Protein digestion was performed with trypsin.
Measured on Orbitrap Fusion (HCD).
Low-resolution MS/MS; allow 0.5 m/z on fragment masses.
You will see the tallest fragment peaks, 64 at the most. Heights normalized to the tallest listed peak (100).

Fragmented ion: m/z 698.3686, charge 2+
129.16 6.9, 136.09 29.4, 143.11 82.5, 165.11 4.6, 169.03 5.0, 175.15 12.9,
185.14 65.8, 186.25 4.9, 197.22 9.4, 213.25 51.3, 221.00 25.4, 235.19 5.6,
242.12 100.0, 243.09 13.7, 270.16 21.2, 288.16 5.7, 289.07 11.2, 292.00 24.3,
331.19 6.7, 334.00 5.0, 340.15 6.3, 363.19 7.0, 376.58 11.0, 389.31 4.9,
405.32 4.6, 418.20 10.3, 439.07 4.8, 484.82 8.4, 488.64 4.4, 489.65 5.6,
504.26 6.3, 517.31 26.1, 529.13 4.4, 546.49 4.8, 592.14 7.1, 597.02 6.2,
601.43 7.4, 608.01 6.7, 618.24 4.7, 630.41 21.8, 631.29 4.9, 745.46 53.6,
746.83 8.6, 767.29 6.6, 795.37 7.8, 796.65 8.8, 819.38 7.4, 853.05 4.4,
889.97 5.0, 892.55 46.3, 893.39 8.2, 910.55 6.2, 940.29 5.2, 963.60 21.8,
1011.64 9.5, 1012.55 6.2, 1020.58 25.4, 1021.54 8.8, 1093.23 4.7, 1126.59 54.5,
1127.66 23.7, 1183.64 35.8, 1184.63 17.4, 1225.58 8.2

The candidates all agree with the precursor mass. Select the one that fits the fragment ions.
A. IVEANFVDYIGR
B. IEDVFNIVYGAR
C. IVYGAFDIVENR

Answer: C
Matches among the b and y ions: 4 for A, 4 for B and 14 for C.

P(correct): 99%
Peaks accounted for:
imm Y: 136.09
y(1): 175.15
a(2): 185.14
b(2): 213.25
y(2): 289.07
a(4): 405.32
y(3): 418.20
b(5): 504.26
y(4): 517.31
y(5): 630.41
y(5) iso1: 631.29
y(6): 745.46
y(7): 892.55
y(7) iso1: 893.39
y(8): 963.60
y(9): 1020.58
y(9) iso1: 1021.54
y(10): 1183.64
y(10) iso1: 1184.63